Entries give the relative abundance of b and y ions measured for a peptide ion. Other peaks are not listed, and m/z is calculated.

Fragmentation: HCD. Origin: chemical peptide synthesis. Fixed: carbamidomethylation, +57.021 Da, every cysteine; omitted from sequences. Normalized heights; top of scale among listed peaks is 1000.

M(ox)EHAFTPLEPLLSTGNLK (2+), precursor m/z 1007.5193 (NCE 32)
[147.113:60] = y1
[260.197:70] = y2
[277.085:20] = b2
[374.240:50] = y3
[414.144:490] = b3
[431.261:140] = y4
[485.181:420] = b4
[532.309:190] = y5
[536.742:50] = b9²⁺
[585.268:70] = b10²⁺
[619.341:360] = y6
[632.250:370] = b5
[641.810:30] = b11²⁺
[698.352:30] = b12²⁺
[732.425:140] = y7
[733.297:330] = b6
[845.509:30] = y8
[869.480:170] = y16²⁺
[942.562:690] = y9
[1071.604:140] = y10
[1072.477:240] = b9
[1184.688:50] = y11
[1281.741:1000] = y12
[1382.789:360] = y13
[1395.698:60] = b12
[1529.857:320] = y14
[1600.895:170] = y15

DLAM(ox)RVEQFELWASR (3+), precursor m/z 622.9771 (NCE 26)
[175.119:40] = y1
[229.118:320] = b2
[260.137:70] = y4²⁺
[262.151:110] = y2
[300.155:70] = b3
[302.150:20] = b5²⁺
[316.679:90] = y5²⁺
[333.188:370] = y3
[351.684:20] = b6²⁺
[416.205:70] = b7²⁺
[454.735:50] = y7²⁺
[480.234:240] = b8²⁺
[518.764:30] = y8²⁺
[519.267:870] = y4
[553.769:230] = b9²⁺
[603.292:80] = b5
[618.290:270] = b10²⁺
[632.352:710] = y5
[674.832:70] = b11²⁺
[702.360:120] = b6
[710.870:90] = y11²⁺
[761.394:380] = y6
[767.872:40] = b12²⁺
[784.388:270] = y12²⁺
[803.390:20] = b13²⁺
[819.906:1000] = y13²⁺
[831.403:190] = b7
[908.462:270] = y7
[959.461:310] = b8
[1036.521:70] = y8
[1106.530:60] = b9
[1165.564:30] = y9
[1235.573:150] = b10
[1348.657:70] = b11

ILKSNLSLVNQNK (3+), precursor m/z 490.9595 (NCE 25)
[147.113:40] = y1
[227.175:120] = b2
[252.132:10] = y4²⁺
[261.156:80] = y2
[301.666:140] = y5²⁺
[335.218:70] = b6²⁺
[355.270:10] = b3
[358.208:90] = y6²⁺
[378.734:150] = b7²⁺
[389.214:60] = y3
[401.725:40] = y7²⁺
[435.276:60] = b8²⁺
[484.811:20] = b9²⁺
[503.257:740] = y4
[556.345:160] = b5
[602.326:1000] = y5
[622.852:310] = y11²⁺
[669.429:210] = b6
[679.394:340] = y12²⁺
[715.410:590] = y6
[756.461:290] = b7
[802.442:330] = y7
[869.545:220] = b8
[968.614:20] = b9
[1116.601:30] = y10

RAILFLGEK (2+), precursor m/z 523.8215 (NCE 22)
[147.113:810] = y1
[276.155:160] = y2
[333.177:500] = y3
[341.230:90] = b3
[357.737:80] = b6²⁺
[386.247:90] = b7²⁺
[446.261:180] = y4
[454.314:170] = b4
[593.329:100] = y5
[601.382:390] = b5
[706.413:50] = y6
[714.466:590] = b6
[771.488:440] = b7
[890.535:100] = y8
[900.530:1000] = b8

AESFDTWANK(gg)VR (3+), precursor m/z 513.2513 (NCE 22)
[175.119:70] = y1
[201.087:420] = b2
[274.187:90] = y2
[288.119:40] = b3
[315.688:30] = y4²⁺
[351.206:60] = y5²⁺
[444.246:50] = y6²⁺
[494.770:60] = y7²⁺
[516.325:60] = y3
[550.214:20] = b5
[552.283:110] = y8²⁺
[625.817:110] = y9²⁺
[630.368:240] = y4
[651.262:30] = b6
[669.333:1000] = y10²⁺
[701.405:270] = y5
[733.855:90] = y11²⁺
[837.341:20] = b7
[887.485:80] = y6
[988.532:30] = y7
[1103.559:40] = y8

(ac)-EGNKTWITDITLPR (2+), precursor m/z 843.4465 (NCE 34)
[175.119:90] = y1
[229.082:60] = b2
[272.172:320] = y2
[343.125:80] = b3
[385.256:110] = y3
[471.220:90] = b4
[486.303:170] = y4
[572.267:310] = b5
[599.388:590] = y5
[672.388:120] = y11²⁺
[714.414:180] = y6
[757.920:60] = y13²⁺
[758.347:50] = b6
[815.462:690] = y7
[871.431:20] = b7
[928.546:650] = y8
[1087.505:40] = b9
[1114.625:1000] = y9
[1215.673:950] = y10
[1343.768:60] = y11

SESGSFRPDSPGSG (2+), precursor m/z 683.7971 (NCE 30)
[163.071:270] = y2
[217.082:980] = b2
[220.093:50] = y3
[304.114:140] = b3
[317.146:1000] = y4
[404.178:150] = y5
[448.167:30] = b5
[574.254:40] = b11²⁺
[575.760:90] = y12²⁺
[602.765:110] = b12²⁺
[616.257:210] = y7
[646.281:100] = b13²⁺
[751.337:340] = b7
[772.358:190] = y8
[919.427:240] = y9
[963.417:370] = b9
[1006.459:210] = y10
[1050.449:790] = b10
[1063.480:390] = y11
[1150.512:980] = y12
[1204.523:180] = b12

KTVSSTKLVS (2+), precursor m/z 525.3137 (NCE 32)
[106.050:129] = y1
[205.118:613] = y2
[230.150:484] = b2
[329.218:226] = b3
[366.716:129] = b7²⁺
[416.250:194] = b4
[423.258:903] = b8²⁺
[472.792:968] = b9²⁺
[503.282:322] = b5
[604.330:548] = b6
[721.409:484] = y7
[732.425:1000] = b7
[820.477:452] = y8
[845.509:742] = b8
[921.525:484] = y9